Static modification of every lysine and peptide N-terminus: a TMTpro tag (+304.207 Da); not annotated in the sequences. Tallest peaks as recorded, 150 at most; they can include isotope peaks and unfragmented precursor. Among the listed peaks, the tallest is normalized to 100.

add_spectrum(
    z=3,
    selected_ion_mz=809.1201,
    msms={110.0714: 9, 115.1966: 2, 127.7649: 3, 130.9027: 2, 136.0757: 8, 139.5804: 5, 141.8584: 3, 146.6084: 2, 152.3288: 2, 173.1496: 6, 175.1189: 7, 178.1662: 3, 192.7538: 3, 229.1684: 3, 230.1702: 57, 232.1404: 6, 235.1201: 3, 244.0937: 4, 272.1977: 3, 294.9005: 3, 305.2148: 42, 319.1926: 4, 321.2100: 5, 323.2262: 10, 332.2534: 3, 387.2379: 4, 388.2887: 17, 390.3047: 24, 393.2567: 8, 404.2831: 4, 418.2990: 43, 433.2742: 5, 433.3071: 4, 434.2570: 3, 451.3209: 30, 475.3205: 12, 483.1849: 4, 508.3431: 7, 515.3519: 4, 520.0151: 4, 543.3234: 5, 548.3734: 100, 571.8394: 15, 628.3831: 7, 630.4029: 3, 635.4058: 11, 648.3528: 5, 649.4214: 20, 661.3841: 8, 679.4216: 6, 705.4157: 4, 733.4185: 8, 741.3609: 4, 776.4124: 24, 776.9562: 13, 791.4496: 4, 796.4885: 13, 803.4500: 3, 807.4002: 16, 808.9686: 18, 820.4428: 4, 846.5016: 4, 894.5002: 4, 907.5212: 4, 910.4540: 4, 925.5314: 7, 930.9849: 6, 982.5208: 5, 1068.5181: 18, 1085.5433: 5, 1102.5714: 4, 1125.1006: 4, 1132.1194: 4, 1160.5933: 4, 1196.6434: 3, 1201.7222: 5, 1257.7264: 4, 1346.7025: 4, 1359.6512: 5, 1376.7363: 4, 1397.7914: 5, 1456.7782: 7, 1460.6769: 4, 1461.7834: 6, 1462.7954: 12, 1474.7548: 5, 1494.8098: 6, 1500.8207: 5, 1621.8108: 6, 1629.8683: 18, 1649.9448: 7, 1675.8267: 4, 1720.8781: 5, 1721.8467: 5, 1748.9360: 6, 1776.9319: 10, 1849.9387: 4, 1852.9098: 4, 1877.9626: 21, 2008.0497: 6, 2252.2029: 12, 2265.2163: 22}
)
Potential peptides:
1) IGGEDYEKEFTPK	99%
Mods: only the fixed ones | Elemental formula: C92[13C]21H176N18[15N]6O33 | Precursor mass error: +1.1 ppm | Peptide ends: one end was not made by the enzyme | Residues the ladder does not order: G3-E4, Y6-E7
Ion assignments: 136.08 immonium Y, 244.09 internal-GGE, 305.21 tag ion, 390.30 a1, 418.30 b1, 433.31 y1-H2O, 451.32 y1, 475.32 b2, 548.37 y2, 649.42 y3, 661.38 b4, 679.42 y6 2+, 776.41 b5, 796.49 y4, 803.45 precursor-NH3 3+, 907.52 y5-H2O, 925.53 y5, 930.98 b11-NH3 2+, 1068.52 b7, 1500.82 b8, 1629.87 b9, 1649.94 y8, 1748.94 a10, 1776.93 b10, 2008.05 y12

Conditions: Sample species: Mus musculus. Recorded for this sample: strain: C57BL/6J; genotype: wild type; mixed in run: ages 6, 15, 24 and 30 months. Cleavage enzyme: trypsin. The instrument was Orbitrap Fusion Lumos.